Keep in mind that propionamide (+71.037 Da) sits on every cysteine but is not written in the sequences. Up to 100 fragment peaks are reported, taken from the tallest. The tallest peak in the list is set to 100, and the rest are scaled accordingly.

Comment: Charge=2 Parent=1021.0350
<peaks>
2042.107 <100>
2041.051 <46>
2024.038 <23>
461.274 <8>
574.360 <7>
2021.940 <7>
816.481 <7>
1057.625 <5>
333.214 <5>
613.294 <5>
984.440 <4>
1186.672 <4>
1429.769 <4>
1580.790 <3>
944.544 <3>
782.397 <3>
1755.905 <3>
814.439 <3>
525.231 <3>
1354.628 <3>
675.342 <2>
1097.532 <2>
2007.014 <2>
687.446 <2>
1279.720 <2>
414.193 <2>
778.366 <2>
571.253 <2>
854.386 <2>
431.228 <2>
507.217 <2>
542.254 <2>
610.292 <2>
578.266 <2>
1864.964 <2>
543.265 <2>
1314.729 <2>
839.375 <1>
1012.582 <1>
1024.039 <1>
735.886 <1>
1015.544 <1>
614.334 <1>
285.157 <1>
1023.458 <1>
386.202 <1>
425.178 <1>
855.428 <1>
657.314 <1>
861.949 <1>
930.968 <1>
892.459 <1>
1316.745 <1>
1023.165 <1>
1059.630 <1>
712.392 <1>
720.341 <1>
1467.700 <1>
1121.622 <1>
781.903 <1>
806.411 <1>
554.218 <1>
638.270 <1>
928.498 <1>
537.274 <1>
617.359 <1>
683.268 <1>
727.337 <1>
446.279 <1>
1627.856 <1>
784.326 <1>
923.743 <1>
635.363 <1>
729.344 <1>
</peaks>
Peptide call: GQVEQANQELQELIQSVK
Probability: 99%
Modified residues: none; Molecular formula: C86H145N25O32; Calculated mass: 2040.0487 Da; Backbone bonds with an ion: 14 of 17; Residues the ladder does not order: G1-Q2, S16-K18
Labelled peaks: 285.157 [b3]; 333.214 [y3]; 386.202 [a4]; 414.193 [b4]; 461.274 [y4]; 525.231 [b5-NH3]; 542.254 [b5]; 574.360 [y5]; 613.294 [b6]; 687.446 [y6]; 727.337 [b7]; 814.439 [y14²⁺]; 816.481 [y7]; 928.498 [y16²⁺]; 944.544 [y8]; 984.440 [b9]; 1057.625 [y9]; 1097.532 [b10]; 1186.672 [y10]; 1314.729 [y11]; 1354.628 [b12]; 1467.700 [b13]; 1580.790 [b14]; 1627.856 [y14]; 2041.051 [precursor]

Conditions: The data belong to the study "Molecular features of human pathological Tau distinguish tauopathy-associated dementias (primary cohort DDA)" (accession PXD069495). The sample originates from Homo sapiens. Protein cleavage by trypsin. Spectra were acquired on timsTOF Pro.